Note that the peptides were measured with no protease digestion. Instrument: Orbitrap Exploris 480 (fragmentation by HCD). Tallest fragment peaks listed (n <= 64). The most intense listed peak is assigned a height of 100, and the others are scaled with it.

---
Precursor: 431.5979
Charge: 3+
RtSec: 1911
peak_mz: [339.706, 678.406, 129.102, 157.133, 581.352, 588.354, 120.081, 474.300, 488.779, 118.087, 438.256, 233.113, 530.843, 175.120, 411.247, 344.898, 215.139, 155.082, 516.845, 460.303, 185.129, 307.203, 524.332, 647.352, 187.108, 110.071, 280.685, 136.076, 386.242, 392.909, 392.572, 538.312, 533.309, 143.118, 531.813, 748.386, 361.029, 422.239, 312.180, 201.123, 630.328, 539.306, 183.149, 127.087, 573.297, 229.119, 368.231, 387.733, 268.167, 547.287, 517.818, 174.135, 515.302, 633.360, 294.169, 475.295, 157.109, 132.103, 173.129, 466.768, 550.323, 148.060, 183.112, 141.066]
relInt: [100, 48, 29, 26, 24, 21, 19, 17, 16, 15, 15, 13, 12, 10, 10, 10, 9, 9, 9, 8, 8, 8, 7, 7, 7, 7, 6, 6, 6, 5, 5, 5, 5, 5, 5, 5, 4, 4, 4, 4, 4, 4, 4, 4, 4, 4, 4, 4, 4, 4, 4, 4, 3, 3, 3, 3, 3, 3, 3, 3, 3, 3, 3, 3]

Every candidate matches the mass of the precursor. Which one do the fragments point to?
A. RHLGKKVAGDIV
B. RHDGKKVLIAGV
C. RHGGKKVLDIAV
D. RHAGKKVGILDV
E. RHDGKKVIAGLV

D.

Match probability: 99%
Fragment assignments: imm H = 110.071, y1 = 118.087, y2 = 233.113, b2 = 294.169, b6++ = 339.706, b9++ = 474.300, b10++ = 530.843, b5 = 550.323, b11++ = 588.354, b6 = 678.406